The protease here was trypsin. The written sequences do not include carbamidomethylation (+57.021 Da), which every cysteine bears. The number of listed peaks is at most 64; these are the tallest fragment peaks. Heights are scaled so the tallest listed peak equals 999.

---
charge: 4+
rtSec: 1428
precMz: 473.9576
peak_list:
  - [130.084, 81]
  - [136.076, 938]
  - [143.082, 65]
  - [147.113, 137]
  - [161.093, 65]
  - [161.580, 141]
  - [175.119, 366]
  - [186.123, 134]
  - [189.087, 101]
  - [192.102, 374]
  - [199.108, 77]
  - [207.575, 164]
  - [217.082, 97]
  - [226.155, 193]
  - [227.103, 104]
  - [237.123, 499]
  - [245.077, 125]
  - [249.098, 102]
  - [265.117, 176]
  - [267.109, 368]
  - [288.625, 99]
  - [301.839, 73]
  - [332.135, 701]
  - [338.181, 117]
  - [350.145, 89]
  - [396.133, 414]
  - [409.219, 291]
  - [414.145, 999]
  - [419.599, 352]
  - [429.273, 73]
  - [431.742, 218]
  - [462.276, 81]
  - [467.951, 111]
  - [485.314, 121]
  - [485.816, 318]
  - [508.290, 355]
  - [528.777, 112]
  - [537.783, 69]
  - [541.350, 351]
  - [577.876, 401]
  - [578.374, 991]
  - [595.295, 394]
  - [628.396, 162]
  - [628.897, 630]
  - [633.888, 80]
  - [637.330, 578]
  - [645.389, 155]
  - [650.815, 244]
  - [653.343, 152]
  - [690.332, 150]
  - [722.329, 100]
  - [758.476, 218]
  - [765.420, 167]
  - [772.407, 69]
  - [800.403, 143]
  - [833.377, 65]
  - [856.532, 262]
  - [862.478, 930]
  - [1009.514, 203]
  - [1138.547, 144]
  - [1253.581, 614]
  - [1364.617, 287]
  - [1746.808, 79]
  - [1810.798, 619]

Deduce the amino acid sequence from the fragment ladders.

Precursor neutral mass is 1891.801 Da (m/z 473.9576, charge state 4+).

Series: y; read from: C-terminus; start: water plus a proton (19.018):
y1 175.119: +156.101 = R
y2 338.181: +163.062 = Y
y3 409.219: +71.038 = A
y4 508.290: +99.071 = V
y5 637.330: +129.040 = E
y6 765.420: +128.090 = K
y7 862.478: +97.058 = P
y8 1009.514: +147.036 = M(+15.99)
y9 1138.547: +129.033 = E
y10 1253.581: +115.034 = D
How far from the last y ion to MH+? 639.23 = an open gap

b ions read from the N-terminal end; the starting point is a proton (1.007):
b2 267.109: +266.102 = a gap that may be E + H (this step gives no order)
b3 414.145: +147.036 = M(+15.99)

Across the two ladders, b 414.145 to the complement of y 1253.581: 226.09 = a gap that may be E + P (this step gives no order)

Sequence with mass gaps: [266.102]M[Oxidation][226.09]DEM[Oxidation]PKEVAYR.

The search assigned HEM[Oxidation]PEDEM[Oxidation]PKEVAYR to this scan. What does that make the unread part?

HE weighs 266.102, for the gap of 266.102.
PE weighs 226.095, for the gap of 226.09.
The whole peptide comes to 1891.808 Da, against 1891.801 measured.

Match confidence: very strong, 99%
Interpreted peaks: Y immonium = 136.076, y1 = 175.119, int PE-CO = 199.108, b3^2 = 207.575, int ED-CO = 217.082, int PK = 226.155, int PE = 227.103, int ED = 245.077, b2-H2O = 249.098, b2 = 267.109, y2 = 338.181, b3-CH4SO = 350.145, b3-H2O = 396.133, y3 = 409.219, b3 = 414.145, y7^2 = 431.742, y4 = 508.290, y5 = 637.330, y6 = 765.420, y7 = 862.478, y8 = 1009.514, y9 = 1138.547, y10 = 1253.581, y11-H2O = 1364.617